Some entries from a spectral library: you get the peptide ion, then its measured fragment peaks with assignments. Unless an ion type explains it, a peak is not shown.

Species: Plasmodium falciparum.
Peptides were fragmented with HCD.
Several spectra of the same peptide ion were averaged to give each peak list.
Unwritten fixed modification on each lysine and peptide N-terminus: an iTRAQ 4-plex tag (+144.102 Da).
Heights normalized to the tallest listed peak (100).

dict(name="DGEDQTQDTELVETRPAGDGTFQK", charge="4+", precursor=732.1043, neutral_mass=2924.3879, mz_values=[129.066, 145.109, 199.072, 201.124, 203.104, 212.104, 213.088, 215.140, 216.099, 217.083, 226.119, 229.119, 230.078, 230.114, 231.098, 243.135, 244.094, 260.137, 291.216, 327.131, 341.147, 345.143, 401.265, 402.248, 418.208, 419.276, 446.203, 543.219, 561.230, 566.346, 661.296, 661.357, 689.290, 716.874, 724.416, 725.878, 772.326, 775.413, 790.338, 831.955, 896.470, 918.395, 947.006, 1004.511, 1033.415, 1064.554, 1263.511], intensity_values=[5, 31, 10, 7, 5, 8, 11, 7, 5, 8, 5, 5, 9, 7, 8, 4, 12, 8, 100, 6, 8, 6, 6, 18, 5, 10, 21, 8, 57, 9, 6, 27, 34, 4, 19, 20, 11, 28, 10, 19, 10, 7, 6, 5, 6, 10, 6], label=["int. AG", "cleaved tag", "int. DT-H2O", "int. VE-CO", "int. TE-CO", "int. QT-H2O", "int. TE-H2O", "int. EL-CO", "int. DQ-CO", "int. DT", "int. PAG", "int. VE", "int. GDG", "int. QT", "int. TE", "int. EL", "int. DQ", "b1", "y1", "int. DQT-H2O", "int. PAGD", "int. DQT", "y2-H2O", "y2-NH3", "a3", "y2", "b3", "b4-H2O", "b4", "y3", "a5", "y11^2", "b5", "y12-H2O^2", "y5", "y12^2", "b6-H2O", "y13^2", "b6", "y14^2", "y7", "b7", "y16^2", "y17^2", "b8", "y9", "b10"])
Estimated confidence: 0.99